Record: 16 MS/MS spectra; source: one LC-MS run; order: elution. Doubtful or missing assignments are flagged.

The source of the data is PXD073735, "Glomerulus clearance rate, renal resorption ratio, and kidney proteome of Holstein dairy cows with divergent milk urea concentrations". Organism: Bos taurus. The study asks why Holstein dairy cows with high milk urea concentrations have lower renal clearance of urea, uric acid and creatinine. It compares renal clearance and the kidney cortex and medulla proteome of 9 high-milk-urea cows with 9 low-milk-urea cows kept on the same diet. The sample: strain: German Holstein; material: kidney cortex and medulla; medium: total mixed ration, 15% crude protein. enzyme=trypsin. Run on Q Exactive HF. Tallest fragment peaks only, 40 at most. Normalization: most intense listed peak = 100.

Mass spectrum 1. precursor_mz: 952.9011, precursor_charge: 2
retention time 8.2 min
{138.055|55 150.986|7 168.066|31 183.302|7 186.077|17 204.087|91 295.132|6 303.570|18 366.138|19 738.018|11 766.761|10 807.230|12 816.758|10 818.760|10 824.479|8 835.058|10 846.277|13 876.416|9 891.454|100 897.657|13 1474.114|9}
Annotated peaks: none
Call: unidentified
Neutral mass: 1903.788 Da

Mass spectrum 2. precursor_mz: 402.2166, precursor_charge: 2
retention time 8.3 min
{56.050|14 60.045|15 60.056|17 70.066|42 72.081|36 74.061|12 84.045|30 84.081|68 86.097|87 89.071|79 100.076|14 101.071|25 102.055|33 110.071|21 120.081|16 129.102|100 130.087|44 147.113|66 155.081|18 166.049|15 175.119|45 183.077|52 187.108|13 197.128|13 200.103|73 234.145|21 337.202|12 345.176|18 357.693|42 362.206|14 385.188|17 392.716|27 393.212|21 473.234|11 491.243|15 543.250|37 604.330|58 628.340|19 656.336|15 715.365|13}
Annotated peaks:
  147.11 y(1) +K
  234.15 y(2) +S
  362.21 y(3) +Q
  491.24 y(4) +E
  604.33 y(5) +L
  200.10 b(2) +AQ
  129.10 y(1)-H2O
  130.09 y(1)-NH3
  345.18 y(3)-NH3
  473.23 y(4)-H2O
  715.37 y(6)-NH3
  357.69 y(6)-H2O(2+)
  183.08 b(2)-NH3
  393.21 precursor-H2O(2+)
  60.05 imm. S
  84.05 imm. E-H2O
  84.08 imm. K-NH3
  86.10 imm. L/I
  101.07 imm. Q
  102.06 imm. E
Call: AQLEQSK (0.90)
Neutral mass: 802.419 Da

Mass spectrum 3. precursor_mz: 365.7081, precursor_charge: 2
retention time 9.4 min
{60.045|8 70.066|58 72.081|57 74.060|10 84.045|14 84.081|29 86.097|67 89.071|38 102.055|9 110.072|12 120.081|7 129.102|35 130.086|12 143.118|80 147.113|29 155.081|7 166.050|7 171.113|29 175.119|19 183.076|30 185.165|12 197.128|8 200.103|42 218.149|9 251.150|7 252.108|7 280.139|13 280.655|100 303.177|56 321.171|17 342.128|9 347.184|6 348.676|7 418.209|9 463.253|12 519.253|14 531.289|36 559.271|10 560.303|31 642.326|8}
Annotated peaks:
  147.11 y(1) +K
  218.15 y(2) +A
  463.25 y(5) +GTS
  560.30 y(6) +P
  280.66 y(6)(2+)
  171.11 b(2) +AV
  129.10 y(1)-H2O
  130.09 y(1)-NH3
  143.12 a(2)
  155.08 PG internal
  197.13 VP internal
  60.05 imm. S
  70.07 imm. P
  72.08 imm. V
  74.06 imm. T
  84.08 imm. K-NH3
Call: AVPGTSAK (0.60)
Neutral mass: 729.402 Da

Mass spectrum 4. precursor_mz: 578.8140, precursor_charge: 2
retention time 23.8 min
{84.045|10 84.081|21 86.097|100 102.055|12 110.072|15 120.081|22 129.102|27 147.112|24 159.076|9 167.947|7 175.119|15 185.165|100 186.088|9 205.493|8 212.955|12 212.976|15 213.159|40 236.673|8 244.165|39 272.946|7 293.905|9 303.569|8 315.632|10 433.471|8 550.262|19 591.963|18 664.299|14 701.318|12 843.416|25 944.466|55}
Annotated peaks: none
Call: not identified
Neutral mass: 1155.613 Da

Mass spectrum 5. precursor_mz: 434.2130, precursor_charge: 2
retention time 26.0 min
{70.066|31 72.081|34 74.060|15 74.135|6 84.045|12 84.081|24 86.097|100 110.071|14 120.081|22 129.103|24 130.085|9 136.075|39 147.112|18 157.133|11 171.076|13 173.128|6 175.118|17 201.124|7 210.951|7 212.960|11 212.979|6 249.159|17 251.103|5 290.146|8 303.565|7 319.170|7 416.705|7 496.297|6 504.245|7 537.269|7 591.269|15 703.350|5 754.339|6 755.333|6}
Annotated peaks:
  175.12 y(1) +R
  290.15 y(2) +D
  504.25 y(4) +VD
  591.27 y(5) +S
  754.34 y(6) +Y
  249.16 a(2)
  251.10 YS internal
  72.08 imm. V
  86.10 imm. L/I
  136.08 imm. Y
Call: LYSVDDR (0.90)
Neutral mass: 866.411 Da

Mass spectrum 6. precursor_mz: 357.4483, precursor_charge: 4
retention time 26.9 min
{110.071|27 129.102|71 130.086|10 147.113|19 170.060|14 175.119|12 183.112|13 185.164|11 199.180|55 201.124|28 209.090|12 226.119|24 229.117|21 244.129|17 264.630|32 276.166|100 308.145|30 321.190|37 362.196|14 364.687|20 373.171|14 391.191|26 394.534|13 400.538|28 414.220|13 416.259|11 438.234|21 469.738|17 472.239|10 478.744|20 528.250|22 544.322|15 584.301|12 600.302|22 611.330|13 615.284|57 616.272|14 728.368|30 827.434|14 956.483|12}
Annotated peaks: none
Call: not identified
Neutral mass: 1425.764 Da
Several fragments fit a peptide of similar m/z: LIDKEVISHDTR [z=4] - y(1) 175.12, y(2) 276.17, y(3) 391.19, y(4) 528.25, y(5) 615.28, y(6) 728.37, y(7) 827.43, y(8) 956.48

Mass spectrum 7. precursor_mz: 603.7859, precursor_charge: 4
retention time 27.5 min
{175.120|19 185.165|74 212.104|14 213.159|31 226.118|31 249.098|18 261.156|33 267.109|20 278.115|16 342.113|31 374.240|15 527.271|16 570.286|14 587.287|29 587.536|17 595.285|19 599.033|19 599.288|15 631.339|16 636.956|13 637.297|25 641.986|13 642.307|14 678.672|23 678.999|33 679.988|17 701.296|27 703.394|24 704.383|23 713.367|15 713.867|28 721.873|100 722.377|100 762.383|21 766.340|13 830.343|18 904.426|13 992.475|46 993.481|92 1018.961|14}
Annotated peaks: none
Call: no confident match
Neutral mass: 2411.114 Da

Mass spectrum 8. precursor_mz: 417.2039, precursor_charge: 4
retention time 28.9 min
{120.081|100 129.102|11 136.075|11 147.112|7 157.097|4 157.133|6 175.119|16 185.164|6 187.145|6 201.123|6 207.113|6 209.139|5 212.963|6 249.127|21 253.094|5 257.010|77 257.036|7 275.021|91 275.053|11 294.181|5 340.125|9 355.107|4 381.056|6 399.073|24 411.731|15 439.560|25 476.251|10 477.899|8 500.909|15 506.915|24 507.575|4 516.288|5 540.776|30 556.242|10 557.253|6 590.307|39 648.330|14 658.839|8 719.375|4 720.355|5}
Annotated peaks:
  175.12 y(1) +R
  411.73 y(7)(2+)
  476.25 y(8)(2+) +E
  540.78 y(9)(2+) +E
  590.31 y(10)(2+) +V
  658.84 y(11)(2+) +H
  439.56 y(11)(3+)
  477.90 y(12)(3+) +D
  506.92 y(13)(3+) +S
  556.24 b(10)-NH3(2+)
  207.11 a(2)
  201.12 SI internal
  253.09 DH internal
  340.13 SDH internal
  120.08 imm. F
  136.08 imm. Y
Call: FSDHVEEGRASIYR (0.98)
Neutral mass: 1664.786 Da

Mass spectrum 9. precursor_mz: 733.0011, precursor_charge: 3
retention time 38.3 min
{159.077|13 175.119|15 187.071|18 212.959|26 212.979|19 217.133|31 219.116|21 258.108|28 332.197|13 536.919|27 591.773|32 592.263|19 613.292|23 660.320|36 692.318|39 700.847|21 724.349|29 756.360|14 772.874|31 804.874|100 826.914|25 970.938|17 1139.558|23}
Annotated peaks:
  175.12 y(1) +R
  660.32 y(6)
  1139.56 y(11)
  692.32 y(13)(2+) +PM(+15.99)
  756.36 y(15)(2+) +GA
  804.87 y(16)(2+) +P
  187.07 b(2) +AD
  258.11 b(3) +A
  724.35 y(15)-CH4SO(2+)
  772.87 y(16)-CH4SO(2+)
  159.08 a(2)
Call: ADASPFPGAPM(+15.99)PSASHGPETTR (0.90)
Neutral mass: 2195.981 Da

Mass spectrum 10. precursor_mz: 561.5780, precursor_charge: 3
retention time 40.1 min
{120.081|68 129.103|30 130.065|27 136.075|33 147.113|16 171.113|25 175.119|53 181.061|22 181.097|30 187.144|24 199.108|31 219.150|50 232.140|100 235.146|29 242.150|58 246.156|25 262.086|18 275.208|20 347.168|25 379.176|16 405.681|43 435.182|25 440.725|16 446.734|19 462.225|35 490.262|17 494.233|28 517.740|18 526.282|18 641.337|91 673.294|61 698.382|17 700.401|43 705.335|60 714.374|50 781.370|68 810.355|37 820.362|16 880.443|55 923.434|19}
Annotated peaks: none
Call: no confident match
Neutral mass: 1681.712 Da

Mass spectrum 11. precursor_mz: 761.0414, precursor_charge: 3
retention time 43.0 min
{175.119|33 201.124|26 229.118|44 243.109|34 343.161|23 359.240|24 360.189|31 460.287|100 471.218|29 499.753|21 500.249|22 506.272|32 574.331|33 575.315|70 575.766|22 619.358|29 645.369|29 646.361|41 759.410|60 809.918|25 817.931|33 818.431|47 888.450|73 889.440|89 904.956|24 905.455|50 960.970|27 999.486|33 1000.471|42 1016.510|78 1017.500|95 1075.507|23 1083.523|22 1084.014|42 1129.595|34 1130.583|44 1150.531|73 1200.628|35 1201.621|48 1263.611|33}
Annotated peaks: none
Call: unknown
Neutral mass: 2280.102 Da
Several fragments fit a peptide of similar m/z: IDNQC(+71.04)PSHLAIQENANTLAR [z=3] - y(1) 175.12, b(2) 229.12, b(3) 343.16, y(3) 359.24, y(4) 460.29, b(4) 471.22, y(5) 574.33, y(6) 645.37, y(7) 759.41, y(8) 888.45, y(9) 1016.51, y(10) 1129.60, b(10) 1150.53, y(11) 1200.63, b(11) 1263.61

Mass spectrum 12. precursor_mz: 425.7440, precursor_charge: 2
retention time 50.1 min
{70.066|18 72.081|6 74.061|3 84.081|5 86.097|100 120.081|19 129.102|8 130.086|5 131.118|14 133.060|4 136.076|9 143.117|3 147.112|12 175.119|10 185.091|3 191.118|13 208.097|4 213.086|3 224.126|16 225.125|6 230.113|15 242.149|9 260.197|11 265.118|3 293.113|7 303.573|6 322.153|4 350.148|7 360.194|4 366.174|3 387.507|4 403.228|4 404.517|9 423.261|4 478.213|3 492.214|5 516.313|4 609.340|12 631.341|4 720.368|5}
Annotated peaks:
  147.11 y(1) +K
  260.20 y(2) +L
  213.09 b(2) +DP
  350.15 b(3) +H
  478.21 b(4) +Q
  129.10 y(1)-H2O
  130.09 y(1)-NH3
  185.09 a(2)
  322.15 a(3)
  242.15 QL internal
  70.07 imm. P
  84.08 imm. K-NH3
  86.10 imm. L/I
Call: DPHQLLK (0.70)
Neutral mass: 849.473 Da

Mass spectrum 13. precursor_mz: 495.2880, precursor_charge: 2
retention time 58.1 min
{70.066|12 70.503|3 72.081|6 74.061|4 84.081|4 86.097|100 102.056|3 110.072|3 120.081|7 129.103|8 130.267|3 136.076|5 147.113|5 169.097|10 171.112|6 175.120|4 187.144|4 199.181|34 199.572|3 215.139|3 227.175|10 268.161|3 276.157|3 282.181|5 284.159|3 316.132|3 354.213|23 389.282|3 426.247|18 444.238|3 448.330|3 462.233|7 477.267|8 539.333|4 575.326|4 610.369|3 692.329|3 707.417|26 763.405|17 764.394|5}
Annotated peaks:
  147.11 y(1) +K
  276.16 y(2) +E
  462.23 y(3) +W
  575.33 y(4) +L
  763.41 y(6) +TS
  227.18 b(2) +LL
  129.10 y(1)-H2O
  199.18 a(2)
  187.14 LT-CO internal
  215.14 LT internal
  316.13 WE internal
  74.06 imm. T
  84.08 imm. K-NH3
  86.10 imm. L/I
  102.06 imm. E
Call: LLTSLWEK (0.80)
Neutral mass: 988.561 Da

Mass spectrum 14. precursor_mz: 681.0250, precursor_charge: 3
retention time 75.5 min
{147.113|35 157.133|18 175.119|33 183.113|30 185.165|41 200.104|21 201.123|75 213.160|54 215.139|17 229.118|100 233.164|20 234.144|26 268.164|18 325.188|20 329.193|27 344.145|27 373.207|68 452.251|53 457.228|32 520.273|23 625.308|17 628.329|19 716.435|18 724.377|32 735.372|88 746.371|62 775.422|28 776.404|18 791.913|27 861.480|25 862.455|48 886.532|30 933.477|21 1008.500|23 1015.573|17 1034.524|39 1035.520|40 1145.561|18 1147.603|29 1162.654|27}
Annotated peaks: none
Call: none found
Neutral mass: 2040.053 Da
Several fragments fit a peptide of similar m/z: LDLDIPVQHYVPEFPEK [z=3] - y(1) 147.11, b(2) 229.12, y(3) 373.21, b(4) 457.23, y(4) 520.27, y(6) 746.37, y(8) 1008.50, y(9) 1145.56

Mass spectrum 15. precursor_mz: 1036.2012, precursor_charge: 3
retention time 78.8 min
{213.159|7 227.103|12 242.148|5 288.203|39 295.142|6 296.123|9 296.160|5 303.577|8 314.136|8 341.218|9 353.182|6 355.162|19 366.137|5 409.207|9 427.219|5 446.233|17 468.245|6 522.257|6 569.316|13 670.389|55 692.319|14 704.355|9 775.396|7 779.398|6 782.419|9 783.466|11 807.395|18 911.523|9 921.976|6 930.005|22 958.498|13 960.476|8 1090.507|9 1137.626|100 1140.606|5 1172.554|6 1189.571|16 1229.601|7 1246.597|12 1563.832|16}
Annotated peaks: none
Call: unidentified
Neutral mass: 3105.582 Da

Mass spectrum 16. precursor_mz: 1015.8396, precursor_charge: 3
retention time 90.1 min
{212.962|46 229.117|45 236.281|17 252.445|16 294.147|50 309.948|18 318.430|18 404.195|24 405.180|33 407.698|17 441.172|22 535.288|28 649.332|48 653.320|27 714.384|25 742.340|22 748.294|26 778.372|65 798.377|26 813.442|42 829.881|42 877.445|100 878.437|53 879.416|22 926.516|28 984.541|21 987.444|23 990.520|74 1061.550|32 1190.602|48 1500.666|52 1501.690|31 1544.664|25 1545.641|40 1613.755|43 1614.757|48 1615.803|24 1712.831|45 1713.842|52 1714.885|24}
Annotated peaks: none
Call: not identified
Neutral mass: 3044.497 Da